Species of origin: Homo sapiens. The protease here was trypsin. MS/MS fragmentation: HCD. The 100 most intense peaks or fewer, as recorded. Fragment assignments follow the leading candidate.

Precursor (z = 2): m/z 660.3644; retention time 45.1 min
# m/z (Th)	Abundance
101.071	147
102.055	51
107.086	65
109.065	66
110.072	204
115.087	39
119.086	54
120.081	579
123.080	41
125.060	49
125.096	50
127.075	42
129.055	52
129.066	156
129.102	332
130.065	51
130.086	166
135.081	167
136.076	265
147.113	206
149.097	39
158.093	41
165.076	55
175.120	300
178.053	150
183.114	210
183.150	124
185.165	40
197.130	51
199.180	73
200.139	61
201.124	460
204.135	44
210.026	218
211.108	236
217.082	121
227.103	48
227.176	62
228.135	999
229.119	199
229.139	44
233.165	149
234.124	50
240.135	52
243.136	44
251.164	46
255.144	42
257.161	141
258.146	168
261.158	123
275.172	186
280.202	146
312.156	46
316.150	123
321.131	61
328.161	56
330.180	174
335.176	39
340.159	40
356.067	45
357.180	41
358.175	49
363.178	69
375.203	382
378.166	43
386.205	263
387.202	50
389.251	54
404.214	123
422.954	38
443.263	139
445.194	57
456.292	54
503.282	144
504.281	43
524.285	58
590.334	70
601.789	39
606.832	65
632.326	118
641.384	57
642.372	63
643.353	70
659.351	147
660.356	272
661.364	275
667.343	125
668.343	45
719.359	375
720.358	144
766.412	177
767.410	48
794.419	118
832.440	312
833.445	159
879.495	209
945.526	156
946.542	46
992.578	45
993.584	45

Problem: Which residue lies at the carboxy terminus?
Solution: It is lysine (K).

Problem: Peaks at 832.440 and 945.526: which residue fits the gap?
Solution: gap=113.086; residue=leucine or isoleucine (L/I); residue mass=113.084

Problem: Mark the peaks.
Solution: 147.113 -> y1 +K, 275.172 -> y2 +Q, 404.214 -> y3 +E, 503.282 -> y4 +V, 632.326 -> y5 +E, 719.359 -> y6 +S, 832.440 -> y7 +L, 945.526 -> y8 +L, 228.135 -> b2 +LN, 375.203 -> b3 +F, 129.102 -> y1-H2O, 130.086 -> y1-NH3, 257.161 -> y2-H2O, 258.146 -> y2-NH3, 386.205 -> y3-H2O, 211.108 -> b2-NH3, 358.175 -> b3-NH3, 200.139 -> a2, 316.150 -> internal-SEV, 357.180 -> internal-VEQ, 445.194 -> internal-SEVE, 101.071 -> immonium Q, 102.055 -> immonium E, 120.081 -> immonium F, 229.139 -> b2 13C, 504.281 -> y4 13C, 720.358 -> y6 13C, 833.445 -> y7 13C

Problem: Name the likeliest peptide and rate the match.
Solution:
* LNFLLSEVEQK 99%

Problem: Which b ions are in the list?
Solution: b2 and b3.